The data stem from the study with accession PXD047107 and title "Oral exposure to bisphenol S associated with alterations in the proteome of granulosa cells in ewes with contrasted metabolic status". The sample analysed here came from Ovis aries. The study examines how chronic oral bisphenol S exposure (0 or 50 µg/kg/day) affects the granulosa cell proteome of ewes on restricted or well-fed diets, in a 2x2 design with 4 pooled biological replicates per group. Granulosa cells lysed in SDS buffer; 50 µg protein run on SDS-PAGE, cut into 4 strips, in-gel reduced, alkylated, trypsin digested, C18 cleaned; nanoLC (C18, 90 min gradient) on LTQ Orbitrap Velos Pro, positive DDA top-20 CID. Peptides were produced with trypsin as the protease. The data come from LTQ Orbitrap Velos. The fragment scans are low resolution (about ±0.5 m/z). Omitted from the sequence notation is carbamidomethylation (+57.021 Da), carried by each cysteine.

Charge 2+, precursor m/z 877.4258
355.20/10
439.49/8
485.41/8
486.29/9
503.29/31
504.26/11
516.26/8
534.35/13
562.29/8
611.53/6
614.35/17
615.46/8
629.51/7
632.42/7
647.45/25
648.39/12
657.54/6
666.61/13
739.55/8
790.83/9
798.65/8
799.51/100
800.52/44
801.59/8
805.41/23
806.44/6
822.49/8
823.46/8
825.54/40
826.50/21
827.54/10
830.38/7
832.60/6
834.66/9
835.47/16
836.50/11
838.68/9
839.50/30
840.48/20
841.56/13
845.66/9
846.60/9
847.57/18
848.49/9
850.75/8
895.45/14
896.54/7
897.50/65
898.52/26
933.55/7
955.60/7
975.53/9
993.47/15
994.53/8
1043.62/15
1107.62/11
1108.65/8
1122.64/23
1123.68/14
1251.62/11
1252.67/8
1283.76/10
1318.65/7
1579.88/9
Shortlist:
#1 LYKELPDPQESIQR with a calcium ion in place of two protons (+37.947 Da) (unlocalised)	fairly high
Precursor neutral mass: 1752.837 Da
Annotation: b7+ (897.50) | y4+ (503.29) | y7-H2O+ (839.50) | b7+ 13C (898.52) | b5+ (647.45) | b9+ (1122.64) | y5-H2O+ (614.35) | y8-NH3+ (993.47) | b9+ 13C (1123.68) | b4+ (534.35) | b5+ 13C (648.39) | y4+ 13C (504.26) | b10+ (1251.62) | y9+ (1107.62) | y4-NH3+ (486.29) | b13+ (1579.88) | b8+ (994.53) | y12++ (739.55) | y4-H2O+ (485.41) | y5-H2O+ 13C (615.46) | b10+ 13C (1252.67) | y9+ 13C (1108.65) | b4-H2O+ (516.26) | b5-H2O+ (629.51) | y5+ (632.42)